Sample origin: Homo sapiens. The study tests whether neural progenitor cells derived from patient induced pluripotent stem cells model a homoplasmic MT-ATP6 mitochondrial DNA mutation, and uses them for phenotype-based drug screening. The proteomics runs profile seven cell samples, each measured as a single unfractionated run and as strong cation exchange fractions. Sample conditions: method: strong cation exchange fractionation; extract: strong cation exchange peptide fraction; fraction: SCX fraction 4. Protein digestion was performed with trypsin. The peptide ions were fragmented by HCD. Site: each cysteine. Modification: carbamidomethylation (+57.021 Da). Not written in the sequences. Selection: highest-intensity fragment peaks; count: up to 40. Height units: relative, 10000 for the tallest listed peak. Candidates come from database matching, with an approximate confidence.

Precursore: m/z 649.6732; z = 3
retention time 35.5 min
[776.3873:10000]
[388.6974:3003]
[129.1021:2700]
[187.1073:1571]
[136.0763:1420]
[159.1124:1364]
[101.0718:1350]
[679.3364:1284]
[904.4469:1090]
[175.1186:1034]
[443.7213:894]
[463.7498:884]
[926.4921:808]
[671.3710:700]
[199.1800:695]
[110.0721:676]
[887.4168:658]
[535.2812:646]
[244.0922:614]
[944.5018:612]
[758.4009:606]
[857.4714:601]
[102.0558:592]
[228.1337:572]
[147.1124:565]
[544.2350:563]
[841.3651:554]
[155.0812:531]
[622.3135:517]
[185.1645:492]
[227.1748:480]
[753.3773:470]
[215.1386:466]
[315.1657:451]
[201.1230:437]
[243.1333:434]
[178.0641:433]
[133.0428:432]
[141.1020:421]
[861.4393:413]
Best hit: LSKENVSVSVQPGSSSVSR
Conf.: 99%
Error: -4.7 ppm
From protein: Capping protein-inhibiting regulator of actin dynamics (CRACD, Q6ZU35)
Location: 1122-1140
Organism: Homo sapiens
Ions assigned:
  776.3873 y_8
  388.6974 y_8^2
  187.1073 int VS
  159.1124 int VS-CO
  101.0718 immonium Q
  679.3364 y_7
  904.4469 y_9
  175.1186 y_1
  443.7213 y_9-H2O^2
  463.7498 b_9-H2O^2
  926.4921 b_9-H2O
  671.3710 b_6
  887.4168 y_9-NH3
  535.2812 y_5
  244.0922 int EN
  944.5018 b_9
  758.4009 b_7
  857.4714 b_8
  102.0558 immonium E
  228.1337 int VQ
  155.0812 int PG
  622.3135 y_6
  315.1657 int SVQ
  201.1230 b_2